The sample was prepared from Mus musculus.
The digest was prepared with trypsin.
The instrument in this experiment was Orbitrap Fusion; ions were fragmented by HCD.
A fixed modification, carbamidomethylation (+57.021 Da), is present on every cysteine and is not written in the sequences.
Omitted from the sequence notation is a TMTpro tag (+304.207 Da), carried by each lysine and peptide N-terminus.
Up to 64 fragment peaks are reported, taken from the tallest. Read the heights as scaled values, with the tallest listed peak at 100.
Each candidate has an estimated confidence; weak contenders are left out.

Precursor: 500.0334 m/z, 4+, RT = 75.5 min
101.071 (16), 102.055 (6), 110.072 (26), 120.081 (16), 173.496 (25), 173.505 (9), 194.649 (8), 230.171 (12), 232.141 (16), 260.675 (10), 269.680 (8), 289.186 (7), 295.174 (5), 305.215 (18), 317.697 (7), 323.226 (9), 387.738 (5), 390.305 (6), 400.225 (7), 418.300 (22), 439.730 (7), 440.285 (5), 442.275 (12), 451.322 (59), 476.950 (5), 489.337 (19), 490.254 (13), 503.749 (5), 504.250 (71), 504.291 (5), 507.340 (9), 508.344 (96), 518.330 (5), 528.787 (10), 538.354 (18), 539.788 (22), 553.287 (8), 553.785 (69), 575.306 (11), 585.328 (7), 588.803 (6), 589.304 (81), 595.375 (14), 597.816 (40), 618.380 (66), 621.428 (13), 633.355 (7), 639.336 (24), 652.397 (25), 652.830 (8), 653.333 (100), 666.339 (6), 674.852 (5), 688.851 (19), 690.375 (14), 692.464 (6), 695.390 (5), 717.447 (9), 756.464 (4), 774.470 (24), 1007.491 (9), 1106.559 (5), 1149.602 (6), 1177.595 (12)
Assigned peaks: imm(Q) (101.071) | imm(E) (102.055) | whole tag (305.215) | b4++ (439.730) | y1 (451.322) | b5++ (504.250) | y2 (508.344) | b6++ (553.785) | b7++ (589.304) | y3 (621.428) | b8++ (653.333) | b9++ (688.851) | y4 (692.464) | b5 (1007.491) | b6 (1106.559) | a7 (1149.602) | b7 (1177.595)
Top candidate: RQCEEVAQALGK
Assignment confidence: almost certain
Modifications: only the fixed ones | Theoretical neutral mass: 1996.1021 Da | Backbone bonds with an ion: 8 of 11 | Organism: Mus musculus | Residues the ladder does not order: R1-E4
Probable second peptide in the scan: IAEVGAGGSK [z=3] - b2 (489.337) | y2 (538.354) | y3 (595.375) | b3 (618.380) | y4 (652.397) | b4 (717.447) | b5 (774.470)